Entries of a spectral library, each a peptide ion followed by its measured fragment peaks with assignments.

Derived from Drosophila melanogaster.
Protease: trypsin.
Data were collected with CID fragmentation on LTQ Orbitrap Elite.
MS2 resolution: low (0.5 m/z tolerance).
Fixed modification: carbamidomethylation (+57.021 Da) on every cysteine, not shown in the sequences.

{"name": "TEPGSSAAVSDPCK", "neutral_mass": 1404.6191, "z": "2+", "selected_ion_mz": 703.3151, "masses": [231.20, 258.21, 404.29, 405.34, 471.30, 519.38, 570.34, 579.37, 588.42, 606.26, 665.47, 705.51, 754.46, 772.53, 773.53, 776.53, 777.50, 800.51, 811.70, 847.59, 934.54, 1002.56, 1021.62, 1175.65, 1176.58], "heights": [12, 12, 119, 14, 10, 13, 27, 68, 1000, 50, 11, 13, 17, 90, 26, 33, 14, 11, 14, 21, 13, 21, 12, 77, 24], "label": ["b2", "", "y3", "y3 13C", "", "y4", "", "y12-18^2", "y12^2", "y5", "", "y6", "", "a9", "", "y7", "y7 13C", "b9", "", "y8", "", "b11", "", "y12", "y12 13C"]}
Match probability: 99%

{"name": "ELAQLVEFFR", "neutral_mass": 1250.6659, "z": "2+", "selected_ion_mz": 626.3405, "masses": [261.23, 338.29, 341.18, 382.28, 392.41, 424.36, 460.85, 469.43, 470.47, 490.27, 506.34, 520.36, 527.44, 537.43, 539.35, 555.76, 559.00, 571.26, 572.20, 581.24, 582.05, 590.49, 591.40, 598.41, 599.52, 636.59, 637.46, 695.38, 697.49, 698.69, 703.49, 735.77, 736.79, 746.65, 752.25, 790.15, 810.62, 923.96, 938.74, 1009.64], "heights": [101, 96, 128, 83, 115, 174, 169, 84, 138, 86, 111, 147, 139, 189, 178, 240, 86, 118, 88, 128, 156, 92, 188, 675, 165, 116, 102, 166, 1000, 128, 116, 119, 112, 90, 161, 172, 229, 140, 277, 118], "label": ["", "", "", "", "", "b4-18", "", "y3", "", "", "", "", "a5", "b5-18", "", "", "", "", "", "", "", "", "", "y4", "y4 13C", "b6-18", "", "", "y5", "y5 13C", "", "", "", "", "", "", "y6", "", "y7", "y8"]}
Match probability: 99%

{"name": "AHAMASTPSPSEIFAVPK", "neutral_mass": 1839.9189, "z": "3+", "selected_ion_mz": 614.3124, "masses": [209.21, 244.25, 322.46, 409.90, 427.91, 435.52, 482.31, 485.52, 494.46, 548.51, 557.38, 558.04, 561.40, 562.34, 568.50, 569.36, 576.01, 577.34, 577.98, 579.72, 584.37, 586.47, 634.49, 652.45, 661.68, 670.46, 674.70, 732.43, 749.98, 774.78, 775.88, 781.78, 790.59, 799.69, 854.59, 887.81, 890.71, 987.72, 988.73, 1084.71], "heights": [97, 148, 68, 65, 61, 121, 151, 69, 1000, 152, 128, 104, 129, 89, 75, 76, 77, 228, 87, 219, 65, 899, 61, 290, 124, 222, 98, 105, 150, 76, 69, 112, 113, 266, 192, 76, 90, 237, 75, 61], "label": ["b2", "y2", "", "", "b9^2", "", "b5", "y9-18^2", "y9^2", "", "", "", "y5", "", "", "b6", "", "", "", "", "b12^2", "y11^2", "", "b7-18", "", "b7", "y6", "", "b15^2", "", "", "y15^2", "b16-18^2", "b16^2", "b9", "", "y8", "y9", "y9 13C", ""]}
Match probability: 99%

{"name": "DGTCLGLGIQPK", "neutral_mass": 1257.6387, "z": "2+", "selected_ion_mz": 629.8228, "masses": [244.33, 313.40, 354.44, 355.38, 372.38, 399.39, 485.40, 493.43, 513.42, 529.06, 534.97, 542.40, 543.45, 547.36, 556.42, 562.30, 584.50, 586.37, 598.74, 655.52, 699.47, 712.58, 713.59, 717.43, 724.38, 731.29, 732.23, 788.99, 825.78, 826.77, 843.60, 851.87, 852.78, 869.55, 887.69, 888.63, 985.83, 997.71, 1015.61, 1016.60], "heights": [196, 82, 119, 84, 153, 79, 80, 121, 75, 155, 135, 539, 136, 81, 74, 305, 105, 120, 107, 190, 140, 825, 176, 114, 128, 224, 1000, 179, 160, 99, 103, 95, 242, 144, 194, 134, 102, 122, 167, 81], "label": ["y2", "", "y3-18", "", "y3", "", "y4", "y9^2", "", "", "", "y5", "y5 13C", "b5", "", "", "", "b6-18", "", "y6", "b7-18", "y7", "y7 13C", "b7", "", "", "", "", "y8", "y8 13C", "", "", "", "b9-18", "b9", "b9 13C", "y9", "b10-18", "b10", "b10 13C"]}
Match probability: 99%

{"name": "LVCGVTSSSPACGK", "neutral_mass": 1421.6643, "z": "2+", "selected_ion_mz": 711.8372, "masses": [317.27, 343.34, 364.39, 373.44, 404.48, 416.22, 430.41, 484.37, 501.52, 513.49, 529.34, 532.28, 587.75, 596.98, 605.87, 617.59, 619.39, 630.35, 654.34, 655.46, 659.49, 660.49, 670.39, 671.58, 740.50, 768.48, 786.41, 793.49, 794.48, 804.51, 855.58, 858.55, 891.61, 894.53, 895.53, 993.60, 994.74, 1050.56, 1051.59, 1210.60], "heights": [153, 39, 39, 53, 36, 56, 79, 36, 106, 41, 145, 379, 64, 163, 560, 45, 252, 92, 36, 34, 34, 54, 39, 35, 38, 45, 45, 414, 54, 39, 90, 54, 51, 1000, 227, 58, 34, 202, 113, 125], "label": ["", "", "y3", "b3", "", "", "b4", "", "a5", "", "b5", "y5", "", "y12-18^2", "y12^2", "", "y6", "b6", "", "", "", "", "", "", "", "", "b8-18", "y8", "y8 13C", "b8", "", "", "b9", "y9", "y9 13C", "y10", "y10 13C", "y11", "y11 13C", "y12"]}
Match probability: 99%